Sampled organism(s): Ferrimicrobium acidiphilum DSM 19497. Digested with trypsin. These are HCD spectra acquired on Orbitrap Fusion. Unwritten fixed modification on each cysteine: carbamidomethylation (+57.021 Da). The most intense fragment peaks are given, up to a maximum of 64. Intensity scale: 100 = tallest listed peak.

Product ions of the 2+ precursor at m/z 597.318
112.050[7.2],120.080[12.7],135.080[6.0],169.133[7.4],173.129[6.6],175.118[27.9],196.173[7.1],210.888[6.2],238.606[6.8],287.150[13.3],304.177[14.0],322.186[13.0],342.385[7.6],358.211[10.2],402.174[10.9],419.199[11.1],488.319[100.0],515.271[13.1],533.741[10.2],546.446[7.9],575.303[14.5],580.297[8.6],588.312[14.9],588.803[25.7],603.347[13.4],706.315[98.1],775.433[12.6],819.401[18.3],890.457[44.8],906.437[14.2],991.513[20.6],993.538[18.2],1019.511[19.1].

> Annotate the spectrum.
175.118,y1
488.319,y4
603.347,y5
775.433,y7
890.457,y8
304.177,b2
706.315,b6
819.401,b7
906.437,b8
1019.511,b9
358.211,y3-NH3
515.271,y9-NH3^2
287.150,b2-NH3
402.174,b3-NH3
588.312,prec-H2O^2
588.803,prec-NH3^2
120.080,F immonium

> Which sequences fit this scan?
FRDATDLSLR
Confidence: 99%

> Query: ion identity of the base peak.
m/z 488.319 is y4: the last 4 residues (LSLR), charge 1+.

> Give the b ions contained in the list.
b2, b6, b7, b8 and b9.

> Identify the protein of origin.
Uncharacterized protein (FEAC_07730, A0A0D8FWN4), residues 231 to 240.

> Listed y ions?
y1, y4, y5, y7 and y8.